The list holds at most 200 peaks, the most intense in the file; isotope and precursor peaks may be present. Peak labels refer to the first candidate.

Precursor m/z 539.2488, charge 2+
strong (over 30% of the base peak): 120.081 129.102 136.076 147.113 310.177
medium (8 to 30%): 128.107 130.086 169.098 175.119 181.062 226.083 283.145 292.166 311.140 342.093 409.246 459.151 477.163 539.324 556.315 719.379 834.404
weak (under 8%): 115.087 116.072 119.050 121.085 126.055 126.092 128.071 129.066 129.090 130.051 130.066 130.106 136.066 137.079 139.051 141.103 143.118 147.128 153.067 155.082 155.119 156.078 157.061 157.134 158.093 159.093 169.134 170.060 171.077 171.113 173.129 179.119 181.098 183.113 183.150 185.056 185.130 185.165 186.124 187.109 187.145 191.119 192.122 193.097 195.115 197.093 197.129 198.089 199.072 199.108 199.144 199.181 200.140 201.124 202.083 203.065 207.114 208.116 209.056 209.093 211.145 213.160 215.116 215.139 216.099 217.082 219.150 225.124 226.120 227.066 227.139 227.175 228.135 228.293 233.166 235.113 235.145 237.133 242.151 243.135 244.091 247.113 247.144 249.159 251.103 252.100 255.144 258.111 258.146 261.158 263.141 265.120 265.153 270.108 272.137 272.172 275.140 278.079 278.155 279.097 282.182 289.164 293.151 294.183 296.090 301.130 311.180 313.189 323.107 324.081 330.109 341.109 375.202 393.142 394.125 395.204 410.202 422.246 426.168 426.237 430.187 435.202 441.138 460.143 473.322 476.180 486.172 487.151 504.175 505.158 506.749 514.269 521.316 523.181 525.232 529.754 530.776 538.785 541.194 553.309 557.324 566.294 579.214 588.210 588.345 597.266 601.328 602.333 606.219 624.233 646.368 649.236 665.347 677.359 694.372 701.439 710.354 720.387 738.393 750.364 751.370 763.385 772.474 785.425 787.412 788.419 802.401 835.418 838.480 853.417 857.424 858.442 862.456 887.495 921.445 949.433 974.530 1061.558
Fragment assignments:
m/z 147.113: y1
m/z 310.177: y2
m/z 409.246: y3
m/z 556.315: y4
m/z 719.379: y5
m/z 834.404: y6
m/z 244.091: b2
m/z 129.102: y1-H2O
m/z 130.086: y1-NH3
m/z 292.166: y2-H2O
m/z 293.151: y2-NH3
m/z 226.083: b2-H2O
m/z 227.066: b2-NH3
m/z 341.109: b3-H2O
m/z 342.093: b3-NH3
m/z 504.175: b4-H2O
m/z 505.158: b4-NH3
m/z 216.099: a2
m/z 219.150: int FV-CO
m/z 235.145: int VY-CO
m/z 247.144: int FV
m/z 251.103: int DY-CO
m/z 263.141: int VY
m/z 279.097: int DY
m/z 283.145: int YF-CO
m/z 311.140: int YF
m/z 393.142: int NDY
m/z 426.168: int DYF
m/z 525.232: int DYFV
m/z 120.081: immonium F
m/z 136.076: immonium Y
m/z 121.085: immonium F isotope
m/z 137.079: immonium Y isotope
m/z 311.180: y2 isotope
m/z 720.387: y5 isotope
Peptide: ENDYFVYK (secure, 99%)
Modifications: none
Monoisotopic mass: 1076.4815 Da
Explained intensity: 53%
Bonds covered: 6 of 7
Measured neutral mass: 1076.483 Da

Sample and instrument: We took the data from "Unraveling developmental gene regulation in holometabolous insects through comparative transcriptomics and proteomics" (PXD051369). Organism: Bombyx mori. Sample conditions: material: whole animal; time: pupa, day 3 post-pupation; stage: pupa. The digesting enzyme was trypsin. Peptides were fragmented with HCD and the spectra were recorded on Orbitrap Exploris 480.